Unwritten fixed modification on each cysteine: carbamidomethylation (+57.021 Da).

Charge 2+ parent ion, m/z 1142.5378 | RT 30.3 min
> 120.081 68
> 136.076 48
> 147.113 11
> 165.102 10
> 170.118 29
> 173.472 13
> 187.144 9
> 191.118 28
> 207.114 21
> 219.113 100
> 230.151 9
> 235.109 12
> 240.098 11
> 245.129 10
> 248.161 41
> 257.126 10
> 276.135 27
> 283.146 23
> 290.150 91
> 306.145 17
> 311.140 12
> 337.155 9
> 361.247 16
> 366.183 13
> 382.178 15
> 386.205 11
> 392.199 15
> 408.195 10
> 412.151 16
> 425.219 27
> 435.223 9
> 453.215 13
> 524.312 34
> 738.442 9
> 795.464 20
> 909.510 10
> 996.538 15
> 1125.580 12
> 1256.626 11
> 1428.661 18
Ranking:
#1 FAAYFQQGDMESNGK(+86.04)YITK, probability 0.90
Formula: C103H150N24O33S
Calculated mass: 2283.0518 Da
Error: +4.1 ppm
Explained intensity: 83%
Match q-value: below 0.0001
Measured neutral mass: 2283.061 Da
Order not fixed by the main ion series: F1-A2, F5-Q7, G8-D9
Assignments:
immonium F: 120.08
immonium Y: 136.08
y1+: 147.11
a2+: 191.12
int. AY-CO: 207.11
b2+: 219.11
y2-H2O+: 230.15
int. AY: 235.11
y2+: 248.16
int. QQ: 257.13
int. FQ: 276.14
int. YF-CO: 283.15
b3+: 290.15
int. AAY: 306.15
int. YF: 311.14
y3+: 361.25
int. AYF: 382.18
int. NGK(+86.04): 386.21
a4+: 425.22
int. GK(+86.04)Y: 435.22
b4+: 453.22
y4+: 524.31
y5+: 738.44
y6+: 795.46
y7+: 909.51
y8+: 996.54
y9+: 1125.58
y10+: 1256.63
y12+: 1428.66

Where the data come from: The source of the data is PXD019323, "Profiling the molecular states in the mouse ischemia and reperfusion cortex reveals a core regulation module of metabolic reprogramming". organism=Mus musculus. Peptides were generated by digestion with trypsin. Measured on Q Exactive Plus (HCD).